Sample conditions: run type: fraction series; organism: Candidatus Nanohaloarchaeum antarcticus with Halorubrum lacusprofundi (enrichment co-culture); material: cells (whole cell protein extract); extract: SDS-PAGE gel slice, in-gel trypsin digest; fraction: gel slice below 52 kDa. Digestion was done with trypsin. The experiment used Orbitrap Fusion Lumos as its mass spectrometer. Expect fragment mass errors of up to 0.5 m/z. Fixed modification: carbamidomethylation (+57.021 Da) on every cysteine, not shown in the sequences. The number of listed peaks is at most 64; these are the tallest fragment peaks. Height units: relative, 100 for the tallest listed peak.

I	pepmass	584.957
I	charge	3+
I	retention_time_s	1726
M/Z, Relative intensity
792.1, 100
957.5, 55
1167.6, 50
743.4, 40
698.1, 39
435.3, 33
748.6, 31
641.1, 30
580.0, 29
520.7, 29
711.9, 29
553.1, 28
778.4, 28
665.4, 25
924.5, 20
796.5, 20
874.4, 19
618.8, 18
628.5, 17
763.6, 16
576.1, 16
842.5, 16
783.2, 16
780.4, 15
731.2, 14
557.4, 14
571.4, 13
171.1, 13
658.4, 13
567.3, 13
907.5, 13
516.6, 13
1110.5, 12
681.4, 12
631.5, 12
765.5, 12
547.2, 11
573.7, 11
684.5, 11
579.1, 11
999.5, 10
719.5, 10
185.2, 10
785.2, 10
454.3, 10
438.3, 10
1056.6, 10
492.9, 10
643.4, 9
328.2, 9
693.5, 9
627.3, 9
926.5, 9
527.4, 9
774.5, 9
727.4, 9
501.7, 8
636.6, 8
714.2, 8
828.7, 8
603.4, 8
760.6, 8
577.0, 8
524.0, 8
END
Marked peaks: y4 = 438.3 | y6 = 681.4 | y7 = 796.5 | y8 = 924.5 | y9 = 1110.5 | y10 = 1167.6 | y11(2+) = 641.1 | y12(2+) = 698.1 | y13(2+) = 748.6 | y14(2+) = 792.1 | b2 = 171.1 | b7 = 643.4 | b9 = 957.5 | b12(2+) = 658.4 | y7-H2O = 778.4 | y8-NH3 = 907.5 | precursor-H2O(3+) = 579.1
Proposed peptide: GLSTNIGWQDKDAYGK [secure]
PTMs: none
Explained intensity: 41%
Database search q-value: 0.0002
Residues the ladder does not order: G1-L2, K11-D12, A13-K16